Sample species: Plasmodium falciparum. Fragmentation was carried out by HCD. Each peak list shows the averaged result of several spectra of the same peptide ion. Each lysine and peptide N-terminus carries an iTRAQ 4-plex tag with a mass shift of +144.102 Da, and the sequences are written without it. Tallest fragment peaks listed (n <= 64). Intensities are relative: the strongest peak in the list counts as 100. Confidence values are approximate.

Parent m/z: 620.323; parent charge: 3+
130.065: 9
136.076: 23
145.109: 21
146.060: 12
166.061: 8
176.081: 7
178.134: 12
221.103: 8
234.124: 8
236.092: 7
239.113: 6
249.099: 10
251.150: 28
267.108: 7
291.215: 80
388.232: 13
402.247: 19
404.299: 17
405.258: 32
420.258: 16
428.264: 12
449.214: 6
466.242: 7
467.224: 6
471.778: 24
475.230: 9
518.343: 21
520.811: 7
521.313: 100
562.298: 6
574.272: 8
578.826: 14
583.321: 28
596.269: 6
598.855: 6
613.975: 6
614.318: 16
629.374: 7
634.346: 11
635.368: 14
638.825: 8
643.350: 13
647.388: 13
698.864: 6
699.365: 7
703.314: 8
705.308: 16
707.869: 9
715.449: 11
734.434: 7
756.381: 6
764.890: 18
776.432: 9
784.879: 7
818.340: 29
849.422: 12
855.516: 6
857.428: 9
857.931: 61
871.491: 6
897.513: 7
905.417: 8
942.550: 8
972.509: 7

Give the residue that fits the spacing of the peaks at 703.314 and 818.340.
The gap is 115.026, which matches aspartate (D), residue mass 115.027.

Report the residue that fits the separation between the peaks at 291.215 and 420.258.
Taking the difference yields 129.043, in agreement with glutamate (E), residue mass 129.043.

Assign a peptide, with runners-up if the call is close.
WNEEDVSKYEK (99%)

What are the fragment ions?
immonium Y = 136.076, intact tag = 145.109, y1 = 291.215, y2-18 = 402.247, y2 = 420.258, y4^2 = 428.264, y5^2 = 471.778, y6^2 = 521.313, b3 = 574.272, y7^2 = 578.826, y3 = 583.321, prec-18^3 = 614.318, y8-18^2 = 634.346, b8^2 = 638.825, y8^2 = 643.350, y9-18^2 = 698.864, y9-18^2 M+1 = 699.365, b4 = 703.314, y9^2 = 707.869, y10-17^2 = 756.381, y10^2 = 764.890, b10^2 = 784.879, b5 = 818.340, y4 = 855.516, y5 = 942.550

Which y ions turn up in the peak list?
y1, y2, y3, y4, y5, y6, y7, y8, y9 and y10.

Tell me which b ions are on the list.
b3, b4, b5, b8 and b10.